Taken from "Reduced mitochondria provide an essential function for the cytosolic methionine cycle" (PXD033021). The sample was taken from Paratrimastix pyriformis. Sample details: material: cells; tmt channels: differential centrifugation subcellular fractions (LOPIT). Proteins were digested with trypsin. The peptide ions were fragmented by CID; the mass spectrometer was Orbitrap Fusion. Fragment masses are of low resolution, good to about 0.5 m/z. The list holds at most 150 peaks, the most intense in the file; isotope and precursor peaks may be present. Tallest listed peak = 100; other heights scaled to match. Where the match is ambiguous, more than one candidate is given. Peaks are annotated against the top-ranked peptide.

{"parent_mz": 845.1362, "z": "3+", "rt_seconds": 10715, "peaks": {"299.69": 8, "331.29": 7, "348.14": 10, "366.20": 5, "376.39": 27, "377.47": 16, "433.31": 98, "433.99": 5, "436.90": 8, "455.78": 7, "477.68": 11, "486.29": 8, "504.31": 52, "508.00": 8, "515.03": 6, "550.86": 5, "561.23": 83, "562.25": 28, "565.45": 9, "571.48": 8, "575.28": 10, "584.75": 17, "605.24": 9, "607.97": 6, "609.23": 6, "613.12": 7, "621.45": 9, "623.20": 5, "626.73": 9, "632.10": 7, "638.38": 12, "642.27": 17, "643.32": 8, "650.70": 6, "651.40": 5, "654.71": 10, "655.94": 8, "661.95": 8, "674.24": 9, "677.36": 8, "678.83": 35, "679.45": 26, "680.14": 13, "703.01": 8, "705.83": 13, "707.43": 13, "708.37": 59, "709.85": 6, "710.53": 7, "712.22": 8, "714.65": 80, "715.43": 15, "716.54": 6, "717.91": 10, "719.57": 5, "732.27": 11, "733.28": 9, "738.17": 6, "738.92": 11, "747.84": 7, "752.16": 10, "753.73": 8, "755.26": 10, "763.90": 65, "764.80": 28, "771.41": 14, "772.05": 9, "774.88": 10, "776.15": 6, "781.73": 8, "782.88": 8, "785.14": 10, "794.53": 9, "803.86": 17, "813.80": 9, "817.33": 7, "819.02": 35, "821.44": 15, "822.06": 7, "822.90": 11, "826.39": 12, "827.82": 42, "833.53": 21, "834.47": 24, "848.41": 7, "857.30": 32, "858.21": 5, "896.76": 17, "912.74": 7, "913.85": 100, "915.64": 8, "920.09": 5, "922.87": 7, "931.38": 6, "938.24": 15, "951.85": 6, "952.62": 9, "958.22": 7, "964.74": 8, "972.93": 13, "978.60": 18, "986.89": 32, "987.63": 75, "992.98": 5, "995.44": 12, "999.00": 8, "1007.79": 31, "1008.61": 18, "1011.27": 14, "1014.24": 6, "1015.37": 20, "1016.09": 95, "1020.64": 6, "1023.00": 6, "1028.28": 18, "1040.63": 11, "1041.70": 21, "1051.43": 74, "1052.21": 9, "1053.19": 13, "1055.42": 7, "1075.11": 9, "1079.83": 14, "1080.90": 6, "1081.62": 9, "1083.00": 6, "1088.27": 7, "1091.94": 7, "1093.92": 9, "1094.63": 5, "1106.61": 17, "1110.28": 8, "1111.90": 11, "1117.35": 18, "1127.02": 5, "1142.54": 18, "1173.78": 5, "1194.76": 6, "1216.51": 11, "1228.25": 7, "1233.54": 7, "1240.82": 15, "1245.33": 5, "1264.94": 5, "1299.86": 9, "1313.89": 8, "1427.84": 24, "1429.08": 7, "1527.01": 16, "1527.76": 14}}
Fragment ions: y1 at 376.39; y2 at 433.31; y3 at 504.31; y4 at 561.23; y5 at 708.37; y6 at 821.44; y8 at 1007.79; y9 at 1106.61; y19^2+ at 1011.27; y21^2+ at 1117.35; b4 at 642.27; b8 at 1040.63; b11 at 1299.86; b12^2+ at 678.83; b13 at 1427.84; b13^2+ at 714.65; b14 at 1527.01; b14^2+ at 763.90; b16^2+ at 857.30; b17^2+ at 913.85; b18^2+ at 986.89; b20^2+ at 1051.43; b21^2+ at 1079.83; y3-18 at 486.29; y4 isotope at 562.25; b4 isotope at 643.32; y8 isotope at 1008.61
Candidates, best first: {"[TMT6plex]-AVIEGPLMAGMGAVGELFGAGK[TMT6plex]": 0.99}
Molecular formula: C108[13C]8H191N25[15N]2O31S2 | Cleavages seen: 14 of 21 | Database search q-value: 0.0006 | From protein: Methionine synthase (PAPYR_5128, A0ABQ8UIL1) | Organism: Paratrimastix pyriformis | Precursor neutral mass: 2532.387 Da | Residues whose order the peaks leave open: V2-I3, G5-M8, A9-M11, G15-E16